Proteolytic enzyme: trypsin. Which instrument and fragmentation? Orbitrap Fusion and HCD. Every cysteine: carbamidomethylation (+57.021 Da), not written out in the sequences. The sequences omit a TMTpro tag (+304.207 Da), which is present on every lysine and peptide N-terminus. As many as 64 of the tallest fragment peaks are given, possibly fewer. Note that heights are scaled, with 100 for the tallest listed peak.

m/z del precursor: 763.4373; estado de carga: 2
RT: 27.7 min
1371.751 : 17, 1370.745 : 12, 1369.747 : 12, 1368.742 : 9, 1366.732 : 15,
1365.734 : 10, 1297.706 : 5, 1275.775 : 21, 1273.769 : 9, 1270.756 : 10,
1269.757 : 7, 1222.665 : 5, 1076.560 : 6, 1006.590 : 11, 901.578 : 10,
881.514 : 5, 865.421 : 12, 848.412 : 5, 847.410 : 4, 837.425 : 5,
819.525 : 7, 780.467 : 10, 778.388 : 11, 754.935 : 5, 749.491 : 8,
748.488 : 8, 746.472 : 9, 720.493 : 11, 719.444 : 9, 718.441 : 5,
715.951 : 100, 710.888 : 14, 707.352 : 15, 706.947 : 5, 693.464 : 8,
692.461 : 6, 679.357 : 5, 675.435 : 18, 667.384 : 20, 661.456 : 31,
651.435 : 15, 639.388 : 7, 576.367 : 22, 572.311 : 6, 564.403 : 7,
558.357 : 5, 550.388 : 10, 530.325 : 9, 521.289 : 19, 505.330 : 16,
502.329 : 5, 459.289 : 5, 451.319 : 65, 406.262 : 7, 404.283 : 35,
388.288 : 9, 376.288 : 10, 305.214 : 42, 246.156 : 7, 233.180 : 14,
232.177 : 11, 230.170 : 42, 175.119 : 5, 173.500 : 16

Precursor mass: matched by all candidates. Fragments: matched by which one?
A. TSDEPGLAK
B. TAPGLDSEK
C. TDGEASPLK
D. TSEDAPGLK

C
How many b and y ions match? 3 for A, 3 for B, 10 for C and 3 for D.

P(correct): 99%
Peak assignments: {"cleaved tag": 305.214, "b1": 406.262, "y1": 451.319, "b2": 521.289, "y2": 564.403, "y3": 661.456, "a4": 679.357, "b4": 707.352, "y4": 748.488, "b5": 778.388, "y5": 819.525, "a6": 837.425, "b6-H2O": 847.410, "b6": 865.421}